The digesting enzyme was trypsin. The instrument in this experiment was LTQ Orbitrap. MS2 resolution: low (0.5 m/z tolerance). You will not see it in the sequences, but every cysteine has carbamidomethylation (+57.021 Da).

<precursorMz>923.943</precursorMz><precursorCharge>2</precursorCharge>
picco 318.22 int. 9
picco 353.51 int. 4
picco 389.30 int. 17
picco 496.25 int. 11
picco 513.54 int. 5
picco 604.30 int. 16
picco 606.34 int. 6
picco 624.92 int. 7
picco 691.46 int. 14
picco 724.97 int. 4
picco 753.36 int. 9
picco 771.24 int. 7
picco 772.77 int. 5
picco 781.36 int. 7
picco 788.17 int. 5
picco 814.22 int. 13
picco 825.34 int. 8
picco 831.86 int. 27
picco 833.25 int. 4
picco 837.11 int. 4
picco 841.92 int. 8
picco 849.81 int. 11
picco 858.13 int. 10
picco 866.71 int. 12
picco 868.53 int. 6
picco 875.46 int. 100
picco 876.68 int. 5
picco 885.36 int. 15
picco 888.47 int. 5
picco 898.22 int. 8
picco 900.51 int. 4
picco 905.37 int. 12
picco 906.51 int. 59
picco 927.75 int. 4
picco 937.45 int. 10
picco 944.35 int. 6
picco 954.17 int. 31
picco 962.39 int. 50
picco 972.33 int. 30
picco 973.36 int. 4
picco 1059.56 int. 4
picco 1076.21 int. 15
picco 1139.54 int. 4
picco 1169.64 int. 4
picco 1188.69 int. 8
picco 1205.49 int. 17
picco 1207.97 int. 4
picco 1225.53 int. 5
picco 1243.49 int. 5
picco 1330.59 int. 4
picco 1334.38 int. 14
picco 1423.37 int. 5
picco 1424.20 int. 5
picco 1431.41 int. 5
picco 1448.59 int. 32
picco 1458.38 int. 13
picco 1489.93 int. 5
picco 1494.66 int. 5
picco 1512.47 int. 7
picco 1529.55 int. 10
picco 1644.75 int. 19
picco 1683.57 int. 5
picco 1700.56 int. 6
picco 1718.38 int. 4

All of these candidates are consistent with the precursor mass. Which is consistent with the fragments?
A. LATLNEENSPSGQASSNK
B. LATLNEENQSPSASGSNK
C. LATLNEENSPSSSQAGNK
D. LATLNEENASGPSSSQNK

Option C. Matched b and y ions stand at 15 for A, 12 for B, 22 for C and 14 for D.

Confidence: firm
Marked peaks: 318.22 -> y_3+, 389.30 -> y_4+, 496.25 -> b_5-NH3+, 604.30 -> y_6+, 691.46 -> y_7+, 724.97 -> y_14++, 753.36 -> b_7-H2O+, 771.24 -> b_7+, 781.36 -> y_15++, 831.86 -> y_16++, 868.53 -> b_8-NH3+, 875.46 -> y_9+, 885.36 -> b_8+, 962.39 -> y_10+, 972.33 -> b_9+, 973.36 -> b_9+ 13C, 1059.56 -> y_11-NH3+, 1076.21 -> y_11+, 1139.54 -> b_11-NH3+, 1205.49 -> y_12+, 1225.53 -> b_12-H2O+, 1243.49 -> b_12+, 1330.59 -> b_13+, 1334.38 -> y_13+, 1431.41 -> y_14-NH3+, 1448.59 -> y_14+, 1458.38 -> b_14+, 1529.55 -> b_15+, 1644.75 -> y_16-H2O+, 1683.57 -> b_17-NH3+, 1700.56 -> b_17+